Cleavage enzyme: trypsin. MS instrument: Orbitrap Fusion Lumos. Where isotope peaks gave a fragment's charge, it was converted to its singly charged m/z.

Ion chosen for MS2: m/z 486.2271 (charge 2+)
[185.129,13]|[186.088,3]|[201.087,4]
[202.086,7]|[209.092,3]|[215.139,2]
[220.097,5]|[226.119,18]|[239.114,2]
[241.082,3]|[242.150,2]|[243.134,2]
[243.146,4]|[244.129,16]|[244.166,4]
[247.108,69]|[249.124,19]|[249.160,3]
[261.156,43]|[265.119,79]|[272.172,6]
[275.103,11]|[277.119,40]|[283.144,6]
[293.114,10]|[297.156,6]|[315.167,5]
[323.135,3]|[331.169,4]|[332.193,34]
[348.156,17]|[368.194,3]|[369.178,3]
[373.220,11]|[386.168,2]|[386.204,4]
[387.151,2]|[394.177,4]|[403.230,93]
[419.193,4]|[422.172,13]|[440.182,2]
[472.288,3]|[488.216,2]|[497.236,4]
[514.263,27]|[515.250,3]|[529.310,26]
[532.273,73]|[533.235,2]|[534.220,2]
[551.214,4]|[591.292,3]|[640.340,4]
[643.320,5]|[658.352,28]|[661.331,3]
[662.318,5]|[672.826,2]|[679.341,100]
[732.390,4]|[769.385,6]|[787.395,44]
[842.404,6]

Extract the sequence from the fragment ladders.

Charge 2+ and m/z 486.2271 put the neutral mass of the precursor at 970.440 Da.

The y-ion series, read from the C-terminus, with a start of 19.018 (water plus a proton):
y2 261.156: +242.138 = possibly E + L/I, or K + N
y3 332.193: +71.037 = A
y4 403.230: +71.037 = A
y5 532.273: +129.043 = E
y6 679.341: +147.068 = F
y7 842.404: +163.063 = Y
Step from the final y ion to the whole peptide (MH+): 129.04 = E

b-ion series, N-terminus onward, starting at 1.007 (a proton):
b2 293.114: +292.107 = possibly E + Y
b3 440.182: +147.068 = F

These singly charged ions give only part of the sequence: EYFEAA<gap 242.138>.

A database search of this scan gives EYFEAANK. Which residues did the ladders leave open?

242.138 = NK (calculated 242.138)
Total: 970.440 Da calculated, 970.440 Da from the precursor.

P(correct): 99%
Peak annotations: [(186.088, "internal AN"), (201.087, "internal EA"), (243.146, "y2-H2O"), (244.129, "y2-NH3"), (249.124, "internal FE-CO"), (261.156, "y2"), (265.119, "a2"), (275.103, "b2-H2O"), (277.119, "internal FE"), (293.114, "b2"), (315.167, "y3-NH3"), (331.169, "y6-H2O^2"), (332.193, "y3"), (348.156, "internal FEA"), (386.168, "internal EAAN"), (386.204, "y4-NH3"), (403.230, "y4"), (419.193, "internal FEAA"), (422.172, "b3-H2O"), (440.182, "b3"), (514.263, "y5-H2O"), (515.250, "y5-NH3"), (532.273, "y5"), (551.214, "b4-H2O"), (661.331, "y6-H2O"), (662.318, "y6-NH3"), (679.341, "y6"), (842.404, "y7")]